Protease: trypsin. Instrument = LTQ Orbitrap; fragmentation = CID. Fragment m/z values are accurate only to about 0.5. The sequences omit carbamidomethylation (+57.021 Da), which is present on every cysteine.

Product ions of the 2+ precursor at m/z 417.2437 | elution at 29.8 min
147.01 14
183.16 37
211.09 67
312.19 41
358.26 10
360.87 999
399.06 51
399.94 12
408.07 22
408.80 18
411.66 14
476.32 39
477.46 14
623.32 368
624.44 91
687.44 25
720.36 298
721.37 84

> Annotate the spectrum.
y_1+ 147.01, a_2+ 183.16, b_2+ 211.09, y_5++ 312.19, b_3+ 358.26, y_6++ 360.87, prec-H2O++ 408.07, y_4+ 476.32, y_4+ 13C 477.46, y_5+ 623.32, y_5+ 13C 624.44, b_6+ 687.44, y_6+ 720.36, y_6+ 13C 721.37

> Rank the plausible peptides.
  LPFSLEK (98%)

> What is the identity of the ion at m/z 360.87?
What appears at m/z 360.87 is y_6++, namely the last 6 residues (PFSLEK), charge 2+.

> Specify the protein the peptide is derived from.
Aminopeptidase, putative (Tb10.61.1870, Q387N9), residues 372 to 378.

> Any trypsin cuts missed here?
It has none.

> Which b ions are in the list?
b2, b3 and b6.